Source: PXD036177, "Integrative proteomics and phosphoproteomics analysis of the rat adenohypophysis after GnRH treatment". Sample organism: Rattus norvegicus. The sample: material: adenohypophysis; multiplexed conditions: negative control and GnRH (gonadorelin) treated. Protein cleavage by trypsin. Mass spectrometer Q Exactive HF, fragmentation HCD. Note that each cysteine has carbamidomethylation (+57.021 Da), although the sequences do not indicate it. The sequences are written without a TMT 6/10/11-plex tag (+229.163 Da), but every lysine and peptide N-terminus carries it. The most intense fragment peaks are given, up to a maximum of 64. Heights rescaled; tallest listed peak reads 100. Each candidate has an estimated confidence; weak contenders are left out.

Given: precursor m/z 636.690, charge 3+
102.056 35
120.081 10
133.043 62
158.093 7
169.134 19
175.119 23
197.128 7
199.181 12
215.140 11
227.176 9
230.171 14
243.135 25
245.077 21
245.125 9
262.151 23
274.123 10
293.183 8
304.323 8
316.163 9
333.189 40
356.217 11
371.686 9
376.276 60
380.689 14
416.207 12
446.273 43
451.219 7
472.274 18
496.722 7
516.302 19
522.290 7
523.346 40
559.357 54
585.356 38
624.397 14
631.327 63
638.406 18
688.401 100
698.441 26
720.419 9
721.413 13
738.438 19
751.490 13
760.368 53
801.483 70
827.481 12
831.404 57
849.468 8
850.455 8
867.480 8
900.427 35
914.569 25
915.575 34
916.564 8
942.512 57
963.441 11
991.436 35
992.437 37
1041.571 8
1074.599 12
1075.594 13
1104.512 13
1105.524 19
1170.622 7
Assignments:
m/z 376.276: y1
m/z 523.346: y2
m/z 624.397: y3
m/z 738.438: y4
m/z 867.480: y5
m/z 522.290: y11³⁺
m/z 472.274: b2
m/z 585.356: b3
m/z 698.441: b4
m/z 827.481: b5
m/z 942.512: b6
m/z 1041.571: b7
m/z 1170.622: b8
m/z 720.419: y4-H2O
m/z 721.413: y4-NH3
m/z 849.468: y5-H2O
m/z 850.455: y5-NH3
m/z 356.217: internal-LIE
m/z 102.056: imm E
m/z 120.081: imm F
m/z 230.171: whole tag
Best hit: NQLIEDVENTFK
Chance of being right: 99%
Also possible: none in contention
Elemental formula: C79[13C]8H140N18[15N]2O27 | Intensity explained: 28% | Cleavages seen: 11 of 11 | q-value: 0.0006 | Species: Rattus norvegicus